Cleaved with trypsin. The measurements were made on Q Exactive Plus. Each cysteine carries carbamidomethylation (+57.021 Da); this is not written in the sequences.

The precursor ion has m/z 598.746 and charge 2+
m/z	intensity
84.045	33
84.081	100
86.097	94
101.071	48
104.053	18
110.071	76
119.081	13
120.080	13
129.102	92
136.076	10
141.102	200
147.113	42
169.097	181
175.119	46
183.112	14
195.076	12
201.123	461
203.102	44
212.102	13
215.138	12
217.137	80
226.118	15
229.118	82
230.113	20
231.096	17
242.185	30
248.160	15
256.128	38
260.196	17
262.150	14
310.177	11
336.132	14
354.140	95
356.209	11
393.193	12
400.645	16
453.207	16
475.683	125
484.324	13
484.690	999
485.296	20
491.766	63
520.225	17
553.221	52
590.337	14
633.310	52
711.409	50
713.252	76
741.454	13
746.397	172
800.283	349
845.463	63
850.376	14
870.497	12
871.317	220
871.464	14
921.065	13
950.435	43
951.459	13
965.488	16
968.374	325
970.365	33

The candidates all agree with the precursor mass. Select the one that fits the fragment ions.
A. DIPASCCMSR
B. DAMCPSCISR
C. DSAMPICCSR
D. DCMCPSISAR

DIPASCCMSR, listed as A.

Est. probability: 0.99
Annotation:
- y_1, 175.119
- y_2, 262.150
- y_3, 393.193
- y_4, 553.221
- y_5, 713.252
- y_6, 800.283
- y_6++, 400.645
- y_7, 871.317
- y_8, 968.374
- y_8++, 484.690
- b_2, 229.118
- y_8-H2O++, 475.683
- a_2, 201.123
- int PA-CO, 141.102
- int PA, 169.097
- int PAS, 256.128
- immonium L/I, 86.097
- immonium M, 104.053